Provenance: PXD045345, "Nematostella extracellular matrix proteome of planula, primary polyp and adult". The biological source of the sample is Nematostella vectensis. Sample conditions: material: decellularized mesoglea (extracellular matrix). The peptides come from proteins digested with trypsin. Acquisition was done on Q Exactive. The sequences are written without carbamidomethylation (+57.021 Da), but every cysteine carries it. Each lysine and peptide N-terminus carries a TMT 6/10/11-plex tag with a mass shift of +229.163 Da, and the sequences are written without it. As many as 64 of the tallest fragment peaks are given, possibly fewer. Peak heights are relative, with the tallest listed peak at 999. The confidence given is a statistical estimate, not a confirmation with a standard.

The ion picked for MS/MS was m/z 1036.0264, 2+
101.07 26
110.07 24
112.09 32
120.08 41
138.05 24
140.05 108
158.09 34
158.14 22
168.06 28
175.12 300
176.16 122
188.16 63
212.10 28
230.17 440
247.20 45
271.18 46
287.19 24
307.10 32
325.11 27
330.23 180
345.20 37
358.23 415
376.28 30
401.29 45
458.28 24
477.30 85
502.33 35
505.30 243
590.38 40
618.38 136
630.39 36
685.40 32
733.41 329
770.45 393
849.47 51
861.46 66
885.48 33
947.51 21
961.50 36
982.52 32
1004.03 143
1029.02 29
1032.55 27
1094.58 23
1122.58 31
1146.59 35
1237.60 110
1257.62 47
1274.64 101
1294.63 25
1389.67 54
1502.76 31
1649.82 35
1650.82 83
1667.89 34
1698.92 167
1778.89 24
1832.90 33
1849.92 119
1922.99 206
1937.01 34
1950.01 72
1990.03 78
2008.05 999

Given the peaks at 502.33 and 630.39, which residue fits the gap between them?
The difference is 128.06, which corresponds to glutamine (Q), residue mass 128.06.

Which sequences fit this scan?
QFIDQNFDGM[+15.9949]QTLIR
Chance of being right: 99%

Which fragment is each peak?
175.12  y1
401.29  y3
502.33  y4
630.39  y5
358.23  b1
505.30  b2
618.38  b3
733.41  b4
861.46  b5
1122.58  b7
1237.60  b8
1294.63  b9
158.09  y1-NH3
271.18  y2-NH3
770.45  y7-CH4SO
885.48  y8-CH4SO
1032.55  y9-CH4SO
1146.59  y10-CH4SO
1274.64  y11-CH4SO
1389.67  y12-CH4SO
1502.76  y13-CH4SO
1649.82  y14-CH4SO
330.23  a1
477.30  a2
590.38  a3
1094.58  a7
1004.03  parent-CH4SO++
101.07  Q immonium
112.09  R-NH3 immonium
120.08  F immonium
230.17  intact tag

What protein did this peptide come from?
Calcium-transporting ATPase (NEMVEDRAFT_v1g166010, A7S3H9), residues 33 to 47.

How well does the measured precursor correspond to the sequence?
m/z calculated: 1036.0276. Resulting error: -1.2 ppm.